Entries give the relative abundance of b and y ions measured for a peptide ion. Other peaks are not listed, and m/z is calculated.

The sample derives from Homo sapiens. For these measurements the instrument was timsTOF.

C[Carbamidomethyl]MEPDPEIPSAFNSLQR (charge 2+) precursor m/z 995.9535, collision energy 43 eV
<pre>
292.078: 32 b2
421.121: 59 b3
503.294: 56 y4
617.337: 43 y5
633.201: 73 b5
730.253: 30 b6
764.405: 35 y6
835.442: 38 y7
859.296: 46 b7
922.474: 40 y8
972.380: 43 b8
1019.527: 100 y9
1069.433: 26 b9
1132.611: 20 y10
1227.502: 16 b11
1358.706: 45 y12
1374.570: 20 b12
1473.733: 18 y13
1488.613: 20 b13
1570.786: 39 y14
</pre>

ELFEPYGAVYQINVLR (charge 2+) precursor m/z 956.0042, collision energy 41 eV
<pre>
243.134: 24 b2
288.203: 23 y2
387.271: 33 y3
390.202: 38 b3
501.314: 52 y4
519.245: 100 b4
614.398: 34 y5
616.298: 22 b5
742.457: 38 y6
779.361: 20 b6
836.383: 18 b7
905.520: 68 y7
907.420: 4 b8
1004.589: 37 y8
1006.488: 18 b9
1075.626: 3 y9
1132.647: 37 y10
1169.551: 8 b10
1295.711: 32 y11
1297.610: 6 b11
1392.763: 44 y12
1410.694: 9 b12
1521.806: 5 y13
1524.737: 7 b13
1623.805: 4 b14
1668.874: 12 y14
</pre>

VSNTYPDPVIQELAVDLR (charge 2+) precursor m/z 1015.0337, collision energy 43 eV
<pre>
288.203: 40 y2
402.198: 73 b4
403.230: 94 y3
502.298: 57 y4
565.262: 100 b5
573.336: 30 y5
662.314: 51 b6
686.420: 91 y6
777.341: 83 b7
815.462: 43 y7
943.521: 61 y8
1056.605: 35 y9
1214.605: 26 b11
1252.726: 38 y11
1464.806: 64 y13
1527.769: 35 b14
</pre>

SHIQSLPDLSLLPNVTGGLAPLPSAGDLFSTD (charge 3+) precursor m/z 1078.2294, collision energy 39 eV
<pre>
235.092: 46 y2
322.124: 71 y3
439.722: 68 b8++
469.193: 67 y4
539.780: 37 b10++
596.322: 37 b11++
652.864: 100 b12++
666.357: 25 b6
807.946: 58 b15++
825.362: 54 y8
858.470: 51 b16++
878.437: 18 b8
886.981: 20 b17++
972.033: 29 b19++
1007.552: 40 b20++
1009.447: 48 y10
1078.553: 23 b10
1112.620: 41 b22++
1191.637: 37 b11
1219.584: 52 y12
1290.621: 55 y13
1304.721: 24 b12
1382.748: 47 b28++
</pre>

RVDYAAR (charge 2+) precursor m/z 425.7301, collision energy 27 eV
<pre>
317.193: 79 y3
371.204: 30 b3
480.257: 48 y4
534.267: 37 b4
595.283: 34 y5
605.304: 40 b5
676.341: 29 b6
694.352: 100 y6
</pre>

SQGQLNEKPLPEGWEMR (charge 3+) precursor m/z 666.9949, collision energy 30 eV
<pre>
216.098: 54 b2
273.119: 16 b3
401.178: 39 b4
435.202: 48 y3
452.703: 68 y7++
514.262: 43 b5
548.293: 84 b10++
557.771: 62 y9++
621.281: 21 y4
621.819: 72 y10++
678.303: 73 y5
686.340: 72 y11++
743.361: 40 y12++
757.348: 35 b7
799.903: 70 y13++
807.345: 37 y6
863.933: 54 y14++
885.442: 27 b8
892.443: 100 y15++
904.398: 33 y7
1017.482: 28 y8
1095.579: 66 b10
1114.535: 37 y9
1242.630: 23 y10
</pre>

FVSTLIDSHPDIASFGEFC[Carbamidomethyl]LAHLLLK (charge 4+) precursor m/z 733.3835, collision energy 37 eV
<pre>
247.144: 41 b2
404.276: 46 y7++
484.292: 27 y8++
486.365: 18 y4
557.826: 70 y9++
623.424: 52 y5
650.858: 30 y11++
694.461: 100 y6
724.392: 22 y12++
776.419: 28 b7
803.427: 22 y14++
807.545: 34 y7
859.969: 29 y15++
863.451: 18 b8
966.008: 29 y17++
967.576: 45 y8
1000.510: 14 b9
1034.538: 16 y18++
1078.054: 50 y19++
1114.644: 23 y9
1192.109: 27 y21++
1243.687: 16 y10
1279.623: 51 b23++
1300.708: 17 y11
1534.809: 21 y13
</pre>

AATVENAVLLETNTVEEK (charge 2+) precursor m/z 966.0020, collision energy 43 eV
<pre>
244.129: 97 b3
343.198: 100 b4
405.198: 47 y3
472.240: 51 b5
504.266: 45 y4
586.283: 94 b6
605.314: 27 y5
657.320: 54 b7
719.357: 29 y6
756.389: 56 b8
820.405: 46 y7
869.473: 94 b9
949.447: 68 y8
982.557: 25 b10
1062.531: 58 y9
1111.599: 34 b11
1175.615: 38 y10
1274.684: 49 y11
1345.721: 32 y12
1459.764: 49 y13
1526.806: 27 b15
1588.807: 57 y14
1655.849: 36 b16
</pre>

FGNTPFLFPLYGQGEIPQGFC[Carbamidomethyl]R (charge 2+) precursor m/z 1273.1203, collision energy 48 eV
<pre>
420.188: 100 b4
539.240: 64 y4
664.309: 48 b6
764.351: 40 y6
777.393: 75 b7
924.461: 36 b8
1063.499: 60 y9
1134.598: 34 b10
1248.579: 88 y11
1297.662: 30 b11
1411.642: 66 y12
1621.779: 52 y14
</pre>

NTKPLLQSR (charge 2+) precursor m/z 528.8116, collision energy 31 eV
<pre>
262.151: 2 y2
344.193: 2 b3
390.210: 4 y3
441.246: 3 b4
503.294: 7 y4
616.378: 5 y5
667.414: 1 b6
713.430: 100 y6
841.525: 9 y7
942.573: 2 y8
</pre>

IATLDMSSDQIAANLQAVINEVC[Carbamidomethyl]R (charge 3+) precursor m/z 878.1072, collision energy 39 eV
<pre>
286.176: 40 b3
335.150: 30 y2
399.260: 61 b4
434.218: 76 y3
514.287: 60 b5
563.261: 69 y4
601.322: 45 y10++
645.328: 36 b6
658.343: 83 y11++
677.304: 57 y5
732.360: 37 b7
790.388: 75 y6
819.392: 62 b8
889.456: 74 y7
934.419: 37 b9
960.493: 100 y8
1062.477: 67 b10
1088.552: 87 y9
1175.561: 61 b11
1201.636: 43 y10
1246.598: 28 b12
1315.679: 37 y11
1317.635: 34 b13
1431.678: 84 b14
1544.762: 26 b15
</pre>

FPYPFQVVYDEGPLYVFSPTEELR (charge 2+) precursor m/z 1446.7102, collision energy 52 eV
<pre>
546.288: 52 y4
744.389: 100 y6
978.489: 95 y8
1077.557: 70 y9
1385.641: 59 b11
</pre>